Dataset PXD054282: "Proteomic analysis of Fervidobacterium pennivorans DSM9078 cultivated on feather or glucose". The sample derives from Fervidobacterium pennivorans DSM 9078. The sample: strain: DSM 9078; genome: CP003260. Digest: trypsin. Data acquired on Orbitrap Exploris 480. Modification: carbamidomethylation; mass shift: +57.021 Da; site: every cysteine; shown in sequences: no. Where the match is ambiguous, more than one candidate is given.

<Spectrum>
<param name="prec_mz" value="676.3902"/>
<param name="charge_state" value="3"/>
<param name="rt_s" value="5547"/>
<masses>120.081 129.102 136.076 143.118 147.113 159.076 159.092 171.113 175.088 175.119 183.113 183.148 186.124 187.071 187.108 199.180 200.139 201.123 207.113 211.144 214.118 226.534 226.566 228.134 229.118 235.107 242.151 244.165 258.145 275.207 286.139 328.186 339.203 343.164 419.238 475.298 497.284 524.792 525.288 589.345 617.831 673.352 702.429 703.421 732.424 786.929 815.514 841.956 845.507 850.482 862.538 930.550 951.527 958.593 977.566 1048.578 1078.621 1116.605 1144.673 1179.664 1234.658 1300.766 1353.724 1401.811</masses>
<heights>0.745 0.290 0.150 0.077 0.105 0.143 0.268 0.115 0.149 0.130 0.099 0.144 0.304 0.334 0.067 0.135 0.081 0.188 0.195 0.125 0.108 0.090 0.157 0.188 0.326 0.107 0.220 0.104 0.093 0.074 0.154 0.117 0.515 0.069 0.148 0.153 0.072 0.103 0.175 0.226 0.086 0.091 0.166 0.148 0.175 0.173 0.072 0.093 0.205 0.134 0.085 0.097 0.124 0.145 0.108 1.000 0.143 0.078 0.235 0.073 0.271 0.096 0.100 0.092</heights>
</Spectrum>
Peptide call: GEVAAVVTGVWIIGSIKAEK (90%)
Mods: none
Elemental formula: C93H155N23O27
Monoisotopic mass: 2026.1463 Da
Cleavages seen: 9 of 19
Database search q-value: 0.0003
Source protein: ABC-type sugar transport system, periplasmic component (Ferpe_1216, H9UCR1)
Location: 252-271
Species: Fervidobacterium pennivorans
Stretches of unproven order: G1-E2, A4-V7, G9-V10, G14-E19
Labelled peaks:
- 129.102: y1-H2O
- 147.113: y1
- 159.076: a2
- 159.092: Imm-W
- 187.071: b2
- 258.145: a3
- 286.139: b3
- 732.424: y7
- 845.507: y8
- 958.593: y9
- 1144.673: y10
- 1300.766: y12
- 1401.811: y13
Another precursor seems to contribute: IDVQPLQWPTFLDATKR, 3+, precursor 676.70. Ions: y1 175.119, b2 229.118, b3 328.186, y4 475.298, y7 850.482, y8 951.527, y9 1048.578, y10 1234.658